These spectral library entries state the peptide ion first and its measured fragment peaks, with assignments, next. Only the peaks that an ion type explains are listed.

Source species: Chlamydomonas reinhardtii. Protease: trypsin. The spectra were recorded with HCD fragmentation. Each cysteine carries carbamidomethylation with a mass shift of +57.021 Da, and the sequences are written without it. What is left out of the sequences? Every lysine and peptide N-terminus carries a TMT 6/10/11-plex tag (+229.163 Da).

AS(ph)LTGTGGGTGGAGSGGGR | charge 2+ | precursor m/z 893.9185
112.087	2	immonium R-NH3
175.118	3	y1
186.086	1	int GGA
230.169	20	cleaved tag
273.211	7	a1
301.206	14	b1
370.227	16	b2-H3PO4
473.208	1	y6-NH3
483.311	8	b3-H3PO4
490.234	2	y6
584.359	2	b4-H3PO4
776.363	2	y10
833.381	3	y11
844.925	100	precursor-H3PO4++
884.908	2	precursor-H2O++
947.423	6	y13
1105.497	10	y15
1206.540	11	y16
1319.626	7	y17
1388.641	10	y18-H3PO4
Conf.: very high